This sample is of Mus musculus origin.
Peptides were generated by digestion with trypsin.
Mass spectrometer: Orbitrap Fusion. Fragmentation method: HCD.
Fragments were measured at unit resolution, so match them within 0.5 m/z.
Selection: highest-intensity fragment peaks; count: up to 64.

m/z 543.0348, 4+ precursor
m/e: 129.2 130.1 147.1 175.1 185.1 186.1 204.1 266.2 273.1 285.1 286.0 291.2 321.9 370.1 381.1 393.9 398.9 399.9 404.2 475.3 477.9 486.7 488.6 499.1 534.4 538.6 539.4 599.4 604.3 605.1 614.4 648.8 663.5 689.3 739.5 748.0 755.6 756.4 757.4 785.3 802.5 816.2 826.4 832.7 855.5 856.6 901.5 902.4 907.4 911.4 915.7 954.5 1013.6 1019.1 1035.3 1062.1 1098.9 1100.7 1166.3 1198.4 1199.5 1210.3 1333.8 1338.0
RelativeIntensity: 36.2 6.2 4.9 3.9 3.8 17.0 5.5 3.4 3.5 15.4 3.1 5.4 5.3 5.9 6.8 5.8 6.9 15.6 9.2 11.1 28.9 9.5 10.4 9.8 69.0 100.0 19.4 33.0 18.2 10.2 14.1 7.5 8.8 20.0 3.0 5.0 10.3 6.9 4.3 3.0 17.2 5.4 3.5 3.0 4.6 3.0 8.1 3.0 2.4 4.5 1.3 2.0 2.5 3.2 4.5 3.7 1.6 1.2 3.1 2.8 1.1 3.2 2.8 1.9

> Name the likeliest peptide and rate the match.
1. ETKPNHHKPSSAVNHTISGK: 0.99

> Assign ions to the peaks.
precursor-H2O^4 = 538.6, y15^3 = 534.4, y1-H2O = 129.2, y12^2 = 599.4, b8-H2O^2 = 477.9, b6-H2O = 689.3, y17^3 = 604.3, y2-H2O = 186.1, y12^3 = 399.9, y14^3 = 488.6, b14-H2O^2 = 755.6, b8^2 = 486.7, y4 = 404.2, y13^2 = 663.5, b12-H2O^2 = 648.8, y2 = 204.1, y3 = 291.2, y6^2 = 321.9, y1 = 147.1, y8 = 855.5, b7-H2O = 826.4, y3-H2O = 273.1, y7-NH3 = 739.5, y8 13C = 856.6, y10 = 1013.6, b8-H2O = 954.5, y11 = 1100.7